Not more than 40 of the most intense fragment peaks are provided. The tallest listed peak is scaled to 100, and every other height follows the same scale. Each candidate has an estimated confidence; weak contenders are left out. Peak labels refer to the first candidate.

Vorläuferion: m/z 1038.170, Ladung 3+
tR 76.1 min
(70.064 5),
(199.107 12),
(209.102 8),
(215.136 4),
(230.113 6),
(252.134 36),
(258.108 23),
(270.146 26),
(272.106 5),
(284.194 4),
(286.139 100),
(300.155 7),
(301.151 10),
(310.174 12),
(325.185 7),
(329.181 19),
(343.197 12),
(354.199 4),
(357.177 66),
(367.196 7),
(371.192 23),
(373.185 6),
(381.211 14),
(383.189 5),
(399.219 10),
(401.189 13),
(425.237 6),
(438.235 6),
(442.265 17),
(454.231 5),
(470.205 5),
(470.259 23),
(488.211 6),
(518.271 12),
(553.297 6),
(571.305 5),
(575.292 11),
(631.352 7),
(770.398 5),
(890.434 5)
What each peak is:
* 286.14 = b3
* 357.18 = b4
* 252.13 = int. PTA-H2O
* 270.15 = int. PTA
* 470.26 = b5
* 258.11 = int. ADA
* 371.19 = int. ADAL
* 329.18 = a4
* 442.27 = a5
* 381.21 = y3
* 518.27 = y4
* 343.20 = int. LTQ
* 310.17 = y2
* 199.11 = int. PT
* 301.15 = int. TQA
* 209.10 = int. AH
* 631.35 = y5
* 325.19 = int. LTQ-H2O
* 300.16 = int. DAL
* 230.11 = int. TQ
* 553.30 = b6-H2O
* 890.43 = y7
* 571.31 = b6
* 70.06 = imm. P
* 770.40 = b8
* 215.14 = int. LT
Candidates, best first:
- VADALTQAVAHMDDLPTAMSALSD(cam)LHAYK: 20%
- VADALTQAVAHMDDLPTAM(cam)SALSDLHAYK: 5%
- something unlisted: 75%
Same sequence; the site is what is uncertain.

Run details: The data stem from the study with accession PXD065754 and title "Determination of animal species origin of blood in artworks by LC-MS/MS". Sample details: extract: tryptic peptide digest. The proteins were cleaved with trypsin. Instrument | timsTOF HT.